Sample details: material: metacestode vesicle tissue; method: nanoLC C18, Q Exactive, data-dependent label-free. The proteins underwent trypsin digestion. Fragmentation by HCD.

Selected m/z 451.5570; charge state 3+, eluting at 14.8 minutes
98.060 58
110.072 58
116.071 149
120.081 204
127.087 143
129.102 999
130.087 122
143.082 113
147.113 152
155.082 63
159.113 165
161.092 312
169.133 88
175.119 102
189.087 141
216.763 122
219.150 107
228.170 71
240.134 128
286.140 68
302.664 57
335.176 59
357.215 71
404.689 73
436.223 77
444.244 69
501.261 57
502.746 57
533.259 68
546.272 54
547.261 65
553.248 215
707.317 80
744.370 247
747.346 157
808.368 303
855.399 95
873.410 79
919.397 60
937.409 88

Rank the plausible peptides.
TSVKEPM[+15.9949]QTGMK
Est. probability: 99%
Other candidates: none

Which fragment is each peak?
129.102 (y1-H2O), 130.087 (y1-NH3), 147.113 (y1), 161.092 (a2), 189.087 (b2), 335.176 (y3), 357.215 (int. VKE), 404.689 (y7 2+), 436.223 (y4), 444.244 (int. SVKE), 501.261 (y9-CH4SO 2+), 533.259 (y9 2+), 546.272 (y5-H2O), 547.261 (y5-NH3), 744.370 (y7-CH4SO), 808.368 (y7), 873.410 (y8-CH4SO), 919.397 (y8-H2O), 937.409 (y8)

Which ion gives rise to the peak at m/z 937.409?
m/z 937.409 is due to y8, that is, the last 8 residues (EPMQTGMK), charge 1+.

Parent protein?
ATP synthase subunit alpha (EmuJ_000720500, A0A068Y4E4), residues 176 to 187.

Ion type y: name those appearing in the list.
y1, y3, y4, y7, y8 and y9.